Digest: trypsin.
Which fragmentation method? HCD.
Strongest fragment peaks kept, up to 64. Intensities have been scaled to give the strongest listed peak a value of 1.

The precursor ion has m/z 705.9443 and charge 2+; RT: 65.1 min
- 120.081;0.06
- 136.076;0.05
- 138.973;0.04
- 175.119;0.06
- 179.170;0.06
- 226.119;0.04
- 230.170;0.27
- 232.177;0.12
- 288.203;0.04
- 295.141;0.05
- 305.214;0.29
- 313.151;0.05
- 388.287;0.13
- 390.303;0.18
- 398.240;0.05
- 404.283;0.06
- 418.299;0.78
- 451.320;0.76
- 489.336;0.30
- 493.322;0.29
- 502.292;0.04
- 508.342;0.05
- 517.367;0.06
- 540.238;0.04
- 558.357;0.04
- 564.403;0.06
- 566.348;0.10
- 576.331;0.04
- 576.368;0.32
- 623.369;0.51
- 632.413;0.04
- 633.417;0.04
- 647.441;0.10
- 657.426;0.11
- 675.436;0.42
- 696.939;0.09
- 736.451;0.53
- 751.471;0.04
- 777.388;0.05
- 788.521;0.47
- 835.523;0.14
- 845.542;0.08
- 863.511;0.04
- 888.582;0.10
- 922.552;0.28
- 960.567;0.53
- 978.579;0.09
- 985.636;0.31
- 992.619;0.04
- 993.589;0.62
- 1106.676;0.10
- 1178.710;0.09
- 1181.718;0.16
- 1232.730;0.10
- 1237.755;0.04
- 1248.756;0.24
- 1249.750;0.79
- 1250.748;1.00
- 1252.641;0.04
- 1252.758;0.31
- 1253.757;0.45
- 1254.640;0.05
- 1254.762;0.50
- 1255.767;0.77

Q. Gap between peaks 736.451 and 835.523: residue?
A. The gap comes to 99.072. The residue that fits is valine (V), residue mass 99.068.

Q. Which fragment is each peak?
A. 305.214: intact tag; 390.303: a1; 418.299: b1; 451.320: y1; 489.336: b2; 558.357: b3-H2O; 566.348: y2; 576.368: b3; 623.369: y3; 647.441: a4; 657.426: b4-H2O; 675.436: b4; 696.939: precursor-H2O++; 736.451: y4; 788.521: b5; 835.523: y5; 845.542: b6; 922.552: y6; 960.567: b7; 993.589: y7

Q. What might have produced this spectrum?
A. [TMTpro]-IASVLGDK[TMTpro] (99%)

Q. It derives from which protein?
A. Disco-interacting protein 2 homolog B (Dip2b, Q3UH60), residues 1031 to 1038.

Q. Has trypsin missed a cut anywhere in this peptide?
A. None were missed.

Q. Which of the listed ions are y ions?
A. y1, y2, y3, y4, y5, y6 and y7.